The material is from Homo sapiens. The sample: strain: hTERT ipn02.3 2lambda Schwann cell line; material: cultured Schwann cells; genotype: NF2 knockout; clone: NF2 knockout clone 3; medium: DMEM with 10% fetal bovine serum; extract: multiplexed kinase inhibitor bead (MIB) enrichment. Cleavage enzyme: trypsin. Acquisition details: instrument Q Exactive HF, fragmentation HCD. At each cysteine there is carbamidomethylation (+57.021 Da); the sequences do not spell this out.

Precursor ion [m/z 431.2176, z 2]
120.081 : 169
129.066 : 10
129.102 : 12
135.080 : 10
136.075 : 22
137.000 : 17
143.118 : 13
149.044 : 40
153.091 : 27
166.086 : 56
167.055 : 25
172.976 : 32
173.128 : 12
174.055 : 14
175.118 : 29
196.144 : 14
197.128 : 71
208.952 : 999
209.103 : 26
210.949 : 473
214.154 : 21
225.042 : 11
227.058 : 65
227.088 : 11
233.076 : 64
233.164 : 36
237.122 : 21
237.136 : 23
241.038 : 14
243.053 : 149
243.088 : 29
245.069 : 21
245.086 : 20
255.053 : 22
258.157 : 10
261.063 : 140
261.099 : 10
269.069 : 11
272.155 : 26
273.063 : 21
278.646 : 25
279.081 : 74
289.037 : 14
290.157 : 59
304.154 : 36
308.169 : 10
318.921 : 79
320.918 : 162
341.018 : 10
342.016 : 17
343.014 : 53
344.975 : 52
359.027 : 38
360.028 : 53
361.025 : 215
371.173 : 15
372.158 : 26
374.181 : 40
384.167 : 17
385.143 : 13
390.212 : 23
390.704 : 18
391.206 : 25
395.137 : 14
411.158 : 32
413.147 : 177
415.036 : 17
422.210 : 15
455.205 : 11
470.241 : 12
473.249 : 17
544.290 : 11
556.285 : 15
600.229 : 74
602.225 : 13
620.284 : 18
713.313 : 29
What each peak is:
imm F: 120.08
y1: 166.09
a2: 214.15
y2: 237.12
b5-H2O^2: 304.15
b3-H2O: 371.17
b3-NH3: 372.16
y3: 374.18
p-H2O^2: 422.21
b4-H2O: 470.24
y4: 473.25
y5-CH4SO: 556.29
y5: 620.28
Candidate peptides:
- QLM(ox)VHAF [probable]
Monoisotopic mass: 860.4215 Da
Precursor mass error: -0.9 ppm
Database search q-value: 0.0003
Source protein: Dual specificity mitogen-activated protein kinase kinase 1 (MAP2K1, Q02750)
Organism: Homo sapiens
Observed mass: 860.421 Da
Order taken from the database: Q1-L2